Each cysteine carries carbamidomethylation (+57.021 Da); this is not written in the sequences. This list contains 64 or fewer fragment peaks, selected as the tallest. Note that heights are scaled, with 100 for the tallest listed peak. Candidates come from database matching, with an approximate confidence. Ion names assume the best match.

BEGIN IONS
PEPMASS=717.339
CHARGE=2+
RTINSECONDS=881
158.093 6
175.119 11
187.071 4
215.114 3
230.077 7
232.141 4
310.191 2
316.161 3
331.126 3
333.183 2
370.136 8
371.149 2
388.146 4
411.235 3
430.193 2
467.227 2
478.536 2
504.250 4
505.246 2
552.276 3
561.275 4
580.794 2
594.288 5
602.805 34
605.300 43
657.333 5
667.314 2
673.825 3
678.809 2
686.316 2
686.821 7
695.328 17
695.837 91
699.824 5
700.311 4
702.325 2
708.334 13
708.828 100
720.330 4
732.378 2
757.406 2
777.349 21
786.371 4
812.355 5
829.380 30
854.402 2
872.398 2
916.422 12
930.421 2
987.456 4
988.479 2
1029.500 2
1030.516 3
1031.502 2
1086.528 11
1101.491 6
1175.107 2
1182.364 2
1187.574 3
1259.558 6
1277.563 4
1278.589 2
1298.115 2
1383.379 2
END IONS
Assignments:
m/z 158.09: y1-NH3
m/z 175.12: y1
m/z 215.11: y2-NH3
m/z 230.08: b2
m/z 232.14: y2
m/z 316.16: y3-NH3
m/z 331.13: b3
m/z 333.18: y3
m/z 370.14: b4-H2O
m/z 388.15: b4
m/z 467.23: y9++
m/z 504.25: y5
m/z 552.28: y11++
m/z 594.29: y12-NH3++
m/z 602.81: y12++
m/z 605.30: y6
m/z 657.33: b6
m/z 702.33: y7-H2O
m/z 708.33: precursor-H2O++
m/z 708.83: precursor-NH3++
m/z 720.33: y7
m/z 777.35: y8
m/z 812.36: b8-NH3
m/z 829.38: b8
m/z 916.42: y9-NH3
m/z 930.42: b9
m/z 987.46: b10
m/z 1029.50: y10-NH3
m/z 1086.53: y11-NH3
m/z 1101.49: b11
m/z 1187.57: y12-NH3
m/z 1259.56: b13
Top hit: (+43.01)-GETGLRGDTGNTGR
Confidence: good
Molecular formula: C54H92N22O24 | Monoisotopic mass: 1432.6655 Da | Bonds covered: 12 of 13 | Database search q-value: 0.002 | Precursor neutral mass: 1432.663 Da

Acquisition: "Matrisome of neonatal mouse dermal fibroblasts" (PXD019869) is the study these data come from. The sample under study is from Mus musculus. Recorded for this sample: material: extracellular matrix deposited by neonatal dermal fibroblasts; genotype: Spag17 heterozygous; extract: decellularized matrix, urea solubilized, deglycosylated, Lys-C/trypsin digest. Proteins were proteolysed with trypsin. MS used: LTQ Orbitrap Velos.